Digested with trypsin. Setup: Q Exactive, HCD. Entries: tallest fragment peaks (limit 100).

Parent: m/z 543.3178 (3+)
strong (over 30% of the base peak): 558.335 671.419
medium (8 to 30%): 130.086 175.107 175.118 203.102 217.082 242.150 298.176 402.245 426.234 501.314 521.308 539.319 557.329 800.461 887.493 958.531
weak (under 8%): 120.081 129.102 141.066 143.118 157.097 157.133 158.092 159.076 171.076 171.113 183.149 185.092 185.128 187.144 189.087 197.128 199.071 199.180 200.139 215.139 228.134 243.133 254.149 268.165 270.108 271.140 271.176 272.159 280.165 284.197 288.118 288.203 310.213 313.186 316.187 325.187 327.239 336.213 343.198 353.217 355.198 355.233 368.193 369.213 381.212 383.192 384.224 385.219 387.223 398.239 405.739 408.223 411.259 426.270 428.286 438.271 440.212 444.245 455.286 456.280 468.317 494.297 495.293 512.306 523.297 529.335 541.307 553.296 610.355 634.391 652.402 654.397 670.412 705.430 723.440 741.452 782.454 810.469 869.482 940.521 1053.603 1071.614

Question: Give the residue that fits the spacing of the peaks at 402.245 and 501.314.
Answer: The residue mass of valine (V) is 99.068, which matches the gap of 99.069.

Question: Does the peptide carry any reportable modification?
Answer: No modification to report.

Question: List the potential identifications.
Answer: TTLAGIIASELGVNLR
Reliability: secure

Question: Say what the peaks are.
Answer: 129.102 is int. GV-CO, 141.066 is int. AS-H2O, 143.118 is int. GI-CO, 157.097 is int. GV, 157.133 is int. LA-CO, 158.092 is y_1-NH3, 159.076 is int. AS, 171.113 is int. GI, 175.107 is a_2, 175.118 is y_1, 185.092 is b_2-H2O, 185.128 is int. LA, 187.144 is int. TL-CO, 189.087 is int. SE-CO, 197.128 is int. TL-H2O, 199.071 is int. SE-H2O, 200.139 is int. NL-CO, 203.102 is b_2, 215.139 is int. TL, 217.082 is int. SE, 228.134 is int. NL, 242.150 is int. LAG, 243.133 is int. EL, 254.149 is int. IAS-H2O, 270.108 is int. ASE-H2O, 271.140 is int. GVN, 271.176 is y_2-NH3, 272.159 is int. IAS, 284.197 is int. GII, 288.118 is int. ASE, 288.203 is y_2, 298.176 is b_3-H2O, 316.187 is b_3, 336.213 is y_6²⁺, 343.198 is int. TLAG, 355.233 is int. LAGI, 369.213 is b_4-H2O, 384.224 is int. LGVN, 385.219 is y_3-NH3, 387.223 is b_4, 402.245 is y_3, 426.234 is b_5-H2O, 444.245 is b_5, 501.314 is y_4, 529.335 is a_6, 539.319 is b_6-H2O, 541.307 is y_5-NH3, 557.329 is b_6, 558.335 is y_5, 652.402 is b_7-H2O, 654.397 is y_6-NH3, 670.412 is b_7, 671.419 is y_6, 723.440 is b_8-H2O, 741.452 is b_8, 782.454 is y_7-H2O, 800.461 is y_7, 810.469 is b_9-H2O, 869.482 is y_8-H2O, 887.493 is y_8, 940.521 is y_9-H2O, 958.531 is y_9, 1053.603 is y_10-H2O, 1071.614 is y_10

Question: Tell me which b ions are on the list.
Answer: b2, b3, b4, b5, b6, b7 and b8.

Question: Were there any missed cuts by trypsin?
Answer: Zero missed sites.

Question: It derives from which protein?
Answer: Holliday junction branch migration complex subunit RuvB (ruvB, A3DBU4, Acetivibrio thermocellus), residues 66 to 81.

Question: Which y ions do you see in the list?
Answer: y1, y2, y3, y4, y5, y6, y7, y8, y9 and y10.